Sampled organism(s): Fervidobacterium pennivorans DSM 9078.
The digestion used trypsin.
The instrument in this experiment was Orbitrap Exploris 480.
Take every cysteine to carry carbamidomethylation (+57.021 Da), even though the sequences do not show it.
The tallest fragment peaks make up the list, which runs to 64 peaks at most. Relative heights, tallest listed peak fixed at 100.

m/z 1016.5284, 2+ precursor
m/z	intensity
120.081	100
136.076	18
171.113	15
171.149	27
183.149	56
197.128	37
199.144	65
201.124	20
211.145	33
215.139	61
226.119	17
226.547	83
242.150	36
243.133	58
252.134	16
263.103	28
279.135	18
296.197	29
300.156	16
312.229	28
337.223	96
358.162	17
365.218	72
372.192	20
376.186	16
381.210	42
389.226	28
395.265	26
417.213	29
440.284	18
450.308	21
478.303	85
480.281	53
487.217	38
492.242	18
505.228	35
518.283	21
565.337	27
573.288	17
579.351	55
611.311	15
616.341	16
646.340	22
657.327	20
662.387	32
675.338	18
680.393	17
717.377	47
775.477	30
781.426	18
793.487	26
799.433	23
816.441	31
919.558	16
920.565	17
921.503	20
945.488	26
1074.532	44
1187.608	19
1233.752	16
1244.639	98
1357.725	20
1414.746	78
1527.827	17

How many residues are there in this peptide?
Peptide length = 18 residues.

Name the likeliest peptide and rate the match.
ELFDLGLGLEEVAQELEK
Confidence in the match: 99%

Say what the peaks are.
Imm-F (120.081) | y11 (1244.639) | y13 (1414.746) | a2 (215.139) | b2 (243.133) | y6 (717.377) | y9 (1074.532) | b4-H2O (487.217) | b4 (505.228) | y7 (816.441) | y8 (945.488) | y5 (646.340) | y4 (518.283) | b3-H2O (372.192) | y12 (1357.725) | b6-H2O (657.327) | y10 (1187.608) | b6 (675.338) | y14 (1527.827) | int(EEV) (358.162) | int(GLE) (300.156) | int(LFD) (376.186)

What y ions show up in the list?
y4, y5, y6, y7, y8, y9, y10, y11, y12, y13 and y14.

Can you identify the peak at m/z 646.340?
The ion observed at m/z 646.340 is y5. It represents the last 5 residues (QELEK), charge 1+.

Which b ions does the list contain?
b2, b4 and b6.

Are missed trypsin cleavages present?
None.